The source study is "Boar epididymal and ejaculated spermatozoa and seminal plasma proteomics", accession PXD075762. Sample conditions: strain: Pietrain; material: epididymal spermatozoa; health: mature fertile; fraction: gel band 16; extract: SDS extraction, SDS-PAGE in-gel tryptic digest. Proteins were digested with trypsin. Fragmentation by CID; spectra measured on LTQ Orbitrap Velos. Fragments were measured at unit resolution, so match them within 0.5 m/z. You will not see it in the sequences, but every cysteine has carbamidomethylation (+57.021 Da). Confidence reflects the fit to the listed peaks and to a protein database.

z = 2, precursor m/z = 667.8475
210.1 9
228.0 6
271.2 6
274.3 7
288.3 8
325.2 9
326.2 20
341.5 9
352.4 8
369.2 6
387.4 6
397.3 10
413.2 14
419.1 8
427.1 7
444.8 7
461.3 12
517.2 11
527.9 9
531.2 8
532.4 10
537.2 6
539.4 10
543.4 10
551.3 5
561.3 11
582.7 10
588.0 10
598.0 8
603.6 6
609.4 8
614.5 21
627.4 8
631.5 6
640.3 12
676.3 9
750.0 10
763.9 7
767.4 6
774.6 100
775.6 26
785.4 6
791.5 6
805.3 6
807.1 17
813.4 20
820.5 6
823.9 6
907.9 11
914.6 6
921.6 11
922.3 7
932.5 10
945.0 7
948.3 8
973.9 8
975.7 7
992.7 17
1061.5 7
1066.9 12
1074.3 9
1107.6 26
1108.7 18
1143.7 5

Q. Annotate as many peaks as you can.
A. 274.3 [y2], 325.2 [b3-H2O], 326.2 [b3-NH3], 369.2 [y3-H2O], 387.4 [y3], 397.3 [b4-NH3], 461.3 [y7++], 561.3 [b5], 614.5 [y5], 774.6 [y6], 775.6 [y6 13C], 921.6 [y7], 992.7 [y8], 1061.5 [b9], 1107.6 [y9], 1108.7 [y9 13C], 1143.7 [b10-NH3]

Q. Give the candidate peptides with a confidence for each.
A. {"QVDAFCQVIVR": 0.99}

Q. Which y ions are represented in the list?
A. y2, y3, y5, y6, y7, y8 and y9.